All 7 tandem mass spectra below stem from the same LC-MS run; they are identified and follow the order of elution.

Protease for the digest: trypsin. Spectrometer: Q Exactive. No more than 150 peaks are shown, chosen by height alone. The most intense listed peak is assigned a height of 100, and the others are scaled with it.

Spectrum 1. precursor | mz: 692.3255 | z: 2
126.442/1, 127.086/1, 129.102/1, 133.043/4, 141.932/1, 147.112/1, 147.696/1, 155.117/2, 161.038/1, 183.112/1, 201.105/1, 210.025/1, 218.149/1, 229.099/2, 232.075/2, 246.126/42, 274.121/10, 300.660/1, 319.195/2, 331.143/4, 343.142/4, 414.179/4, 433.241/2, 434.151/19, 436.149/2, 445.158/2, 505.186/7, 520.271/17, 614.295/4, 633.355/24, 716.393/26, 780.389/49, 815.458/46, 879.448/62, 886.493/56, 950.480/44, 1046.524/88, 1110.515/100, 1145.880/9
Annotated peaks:
* 147.112 = y1
* 218.149 = y2
* 319.195 = y3
* 433.241 = y4
* 520.271 = y5
* 633.355 = y6
* 780.389 = y7
* 879.448 = y8
* 1110.515 = y10
* 274.121 = b2
* 434.151 = b3
* 505.186 = b4
* 129.102 = y1-H2O
* 716.393 = y7-CH4SO
* 815.458 = y8-CH4SO
* 886.493 = y9-CH4SO
* 1046.524 = y10-CH4SO
* 133.043 = a1
* 246.126 = a2
* 232.075 = C[Carbamidomethyl]A internal
* 331.143 = C[Carbamidomethyl]AV internal
What it could be:
#1 C[Carbamidomethyl]LC[Carbamidomethyl]AVM[Oxidation]LSNTAK, confident, 99%

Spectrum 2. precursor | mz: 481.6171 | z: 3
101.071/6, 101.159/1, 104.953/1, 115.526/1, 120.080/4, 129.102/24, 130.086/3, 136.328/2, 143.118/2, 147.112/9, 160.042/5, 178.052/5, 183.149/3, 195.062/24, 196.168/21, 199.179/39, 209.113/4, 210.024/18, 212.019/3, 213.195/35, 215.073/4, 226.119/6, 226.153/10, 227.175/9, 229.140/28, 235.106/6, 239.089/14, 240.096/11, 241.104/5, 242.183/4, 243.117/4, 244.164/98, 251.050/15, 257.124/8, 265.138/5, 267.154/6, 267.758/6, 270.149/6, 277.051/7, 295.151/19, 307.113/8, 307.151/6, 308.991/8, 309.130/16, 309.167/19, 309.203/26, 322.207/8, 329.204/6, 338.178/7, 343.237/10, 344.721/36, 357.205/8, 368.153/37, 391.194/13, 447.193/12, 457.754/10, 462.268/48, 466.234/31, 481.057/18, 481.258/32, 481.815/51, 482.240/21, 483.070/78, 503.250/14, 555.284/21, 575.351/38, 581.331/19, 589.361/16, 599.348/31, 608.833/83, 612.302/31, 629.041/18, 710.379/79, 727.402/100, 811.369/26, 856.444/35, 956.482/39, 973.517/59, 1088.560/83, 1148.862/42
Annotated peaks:
* 147.112 = y1
* 244.164 = y2
* 343.237 = y3
* 599.348 = y5
* 727.402 = y6
* 1088.560 = y9
* 608.833 = y10++
* 227.175 = b2
* 129.102 = y1-H2O
* 130.086 = y1-NH3
* 226.153 = y2-H2O
* 710.379 = y6-NH3
* 199.179 = a2
* 391.194 = KDF internal
* 101.071 = Q immonium
* 120.080 = F immonium
What it could be:
#1 IIKDFVQQQVPK, confident, 99%

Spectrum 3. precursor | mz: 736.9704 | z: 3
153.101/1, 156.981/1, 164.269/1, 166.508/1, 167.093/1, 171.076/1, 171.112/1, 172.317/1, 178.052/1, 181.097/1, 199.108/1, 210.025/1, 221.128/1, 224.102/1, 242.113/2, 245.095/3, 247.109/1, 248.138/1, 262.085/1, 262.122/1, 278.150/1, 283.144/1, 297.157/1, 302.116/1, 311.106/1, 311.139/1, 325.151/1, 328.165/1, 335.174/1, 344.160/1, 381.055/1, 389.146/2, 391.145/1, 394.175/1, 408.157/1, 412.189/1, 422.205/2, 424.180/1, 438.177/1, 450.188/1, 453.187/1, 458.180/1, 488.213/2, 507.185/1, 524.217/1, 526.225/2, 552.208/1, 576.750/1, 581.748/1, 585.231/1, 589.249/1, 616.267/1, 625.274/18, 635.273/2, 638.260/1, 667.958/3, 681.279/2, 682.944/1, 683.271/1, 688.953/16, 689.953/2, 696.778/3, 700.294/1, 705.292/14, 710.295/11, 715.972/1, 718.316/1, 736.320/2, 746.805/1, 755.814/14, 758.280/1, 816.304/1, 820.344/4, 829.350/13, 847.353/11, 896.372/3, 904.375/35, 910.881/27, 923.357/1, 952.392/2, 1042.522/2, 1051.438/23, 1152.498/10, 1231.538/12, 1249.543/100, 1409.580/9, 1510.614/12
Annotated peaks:
* 278.150 = y2
* 335.174 = y3
* 422.205 = y4
* 710.295 = y6
* 847.353 = y7
* 424.180 = y7++
* 904.375 = y8
* 1051.438 = y9
* 526.225 = y9++
* 1152.498 = y10
* 576.750 = y10++
* 1249.543 = y11
* 625.274 = y11++
* 1409.580 = y12
* 705.292 = y12++
* 1510.614 = y13
* 755.814 = y13++
* 829.350 = y14++
* 910.881 = y15++
* 688.953 = y17+++
* 242.113 = b3
* 389.146 = b4
* 552.208 = b5
* 1231.538 = y11-H2O
* 616.267 = y11-H2O++
* 696.778 = y12-NH3++
* 746.805 = y13-H2O++
* 820.344 = y14-H2O++
* 224.102 = b3-H2O
* 325.151 = b4-CH4SO
* 488.213 = b5-CH4SO
* 524.217 = a5
* 171.112 = PT-CO internal
* 181.097 = PT-H2O internal
* 199.108 = PT internal
* 245.095 = PM[Oxidation] internal
* 262.085 = TC[Carbamidomethyl] internal
* 283.144 = YF-CO internal
* 302.116 = GPM[Oxidation] internal
* 311.106 = M[Oxidation]Y internal
* 311.139 = YF internal
* 394.175 = YFT-H2O internal
* 408.157 = PM[Oxidation]Y internal
* 412.189 = YFT internal
* 816.304 = PM[Oxidation]YFTC[Carbamidomethyl] internal
What it could be:
#1 SGPM[Oxidation]YFTC[Carbamidomethyl]PTFGHC[Carbamidomethyl]QSGMK, confident, 99%

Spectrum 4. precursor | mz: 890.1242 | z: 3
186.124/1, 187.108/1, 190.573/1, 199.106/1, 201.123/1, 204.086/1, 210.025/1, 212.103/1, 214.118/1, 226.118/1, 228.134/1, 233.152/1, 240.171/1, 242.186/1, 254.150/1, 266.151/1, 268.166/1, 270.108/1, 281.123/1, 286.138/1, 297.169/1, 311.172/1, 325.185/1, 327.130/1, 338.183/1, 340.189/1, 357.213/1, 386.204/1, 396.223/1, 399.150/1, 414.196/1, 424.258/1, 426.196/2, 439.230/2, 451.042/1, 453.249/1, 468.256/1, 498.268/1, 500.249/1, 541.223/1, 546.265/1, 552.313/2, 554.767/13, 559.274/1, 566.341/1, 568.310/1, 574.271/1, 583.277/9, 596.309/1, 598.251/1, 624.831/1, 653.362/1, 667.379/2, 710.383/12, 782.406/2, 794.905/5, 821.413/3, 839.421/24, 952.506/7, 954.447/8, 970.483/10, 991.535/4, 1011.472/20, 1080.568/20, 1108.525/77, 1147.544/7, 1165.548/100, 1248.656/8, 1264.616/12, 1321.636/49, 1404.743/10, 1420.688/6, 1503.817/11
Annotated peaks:
* 338.183 = y2
* 439.230 = y3
* 552.313 = y4
* 653.362 = y5
* 710.383 = y6
* 954.447 = y8
* 1011.472 = y9
* 1108.525 = y10
* 554.767 = y10++
* 1165.548 = y11
* 583.277 = y11++
* 1264.616 = y12
* 1321.636 = y13
* 794.905 = y16++
* 242.186 = b2
* 357.213 = b3
* 568.310 = b5
* 667.379 = b6
* 782.406 = b7
* 839.421 = b8
* 952.506 = b9
* 1080.568 = b11
* 1248.656 = b13
* 624.831 = b13++
* 1404.743 = b15
* 1503.817 = b16
* 1147.544 = y11-H2O
* 574.271 = y11-H2O++
* 340.189 = b3-NH3
* 325.185 = b6-H2O++
* 821.413 = b8-H2O
* 186.124 = NV-CO internal
* 212.103 = PN internal
* 214.118 = NV internal
* 226.118 = GAP internal
* 228.134 = GIG internal
* 254.150 = VGP internal
* 268.166 = PAV internal
* 270.108 = PGD internal
* 286.138 = DGI internal
* 311.172 = PNV internal
* 327.130 = DPN internal
* 399.150 = PGDE internal
* 424.258 = PAVGV internal
* 426.196 = DPNV internal
What it could be:
#1 LKDPNVDGIGAPAVGVGPGDEGTLTYR, confident, 99%

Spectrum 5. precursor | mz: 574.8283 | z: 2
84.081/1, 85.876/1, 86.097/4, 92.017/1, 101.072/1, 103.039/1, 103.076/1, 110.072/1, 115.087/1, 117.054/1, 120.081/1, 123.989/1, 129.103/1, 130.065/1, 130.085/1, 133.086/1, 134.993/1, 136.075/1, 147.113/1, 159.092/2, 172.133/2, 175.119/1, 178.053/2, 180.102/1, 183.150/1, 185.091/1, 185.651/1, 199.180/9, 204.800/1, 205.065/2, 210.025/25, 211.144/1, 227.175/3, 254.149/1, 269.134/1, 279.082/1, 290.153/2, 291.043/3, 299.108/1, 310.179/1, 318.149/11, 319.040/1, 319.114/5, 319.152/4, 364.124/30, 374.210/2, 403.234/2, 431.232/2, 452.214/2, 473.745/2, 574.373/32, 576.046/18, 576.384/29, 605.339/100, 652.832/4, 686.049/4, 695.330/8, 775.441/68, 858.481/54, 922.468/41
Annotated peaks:
* 175.119 = y1
* 605.339 = y5
* 775.441 = y7
* 922.468 = y8
* 227.175 = b2
* 374.210 = b3
* 431.232 = b4
* 858.481 = y8-CH4SO
* 199.180 = a2
* 403.234 = a4
* 183.150 = LP-CO internal
* 205.065 = M[Oxidation]G internal
* 211.144 = LP internal
* 318.149 = IM[Oxidation]G internal
* 86.097 = L/I immonium
* 136.075 = Y immonium
* 319.152 = IM[Oxidation]G internal isotope
What it could be:
#1 LIM[Oxidation]GLPLYGR, probable, 90%

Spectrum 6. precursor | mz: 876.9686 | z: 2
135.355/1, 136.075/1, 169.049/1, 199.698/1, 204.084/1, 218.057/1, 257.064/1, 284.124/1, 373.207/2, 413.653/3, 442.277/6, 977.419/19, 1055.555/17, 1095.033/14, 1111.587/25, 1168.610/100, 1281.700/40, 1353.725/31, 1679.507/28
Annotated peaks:
* 442.277 = y4
* 1111.587 = y10
* 1168.610 = y11
* 1281.700 = y12
* 284.124 = b3-H2O
What it could be:
#1 DSVVALGGPTWEVPLGR, probable, 90%

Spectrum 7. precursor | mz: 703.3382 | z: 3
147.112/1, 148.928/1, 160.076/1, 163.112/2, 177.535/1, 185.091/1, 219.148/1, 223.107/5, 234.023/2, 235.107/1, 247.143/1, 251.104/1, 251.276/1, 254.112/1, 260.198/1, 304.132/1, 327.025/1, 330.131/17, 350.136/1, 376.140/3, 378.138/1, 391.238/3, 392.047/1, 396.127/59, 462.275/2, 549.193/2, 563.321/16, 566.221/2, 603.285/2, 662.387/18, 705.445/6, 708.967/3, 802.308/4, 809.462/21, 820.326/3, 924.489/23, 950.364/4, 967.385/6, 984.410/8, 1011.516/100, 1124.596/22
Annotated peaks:
* 147.112 = y1
* 260.198 = y2
* 391.238 = y3
* 462.275 = y4
* 563.321 = y5
* 662.387 = y6
* 809.462 = y7
* 924.489 = y8
* 1011.516 = y9
* 1124.596 = y10
* 251.104 = b2
* 566.221 = b5
* 984.410 = b9
* 549.193 = b5-NH3
* 820.326 = b8-NH3
* 967.385 = b9-NH3
* 223.107 = a2
* 185.091 = PS internal
* 219.148 = FV-CO internal
* 235.107 = SF internal
* 247.143 = FV internal
* 304.132 = TAM internal
* 350.136 = SDF internal
What it could be:
#1 SYSNNPSSFISDFVTAMIK, confident, 99%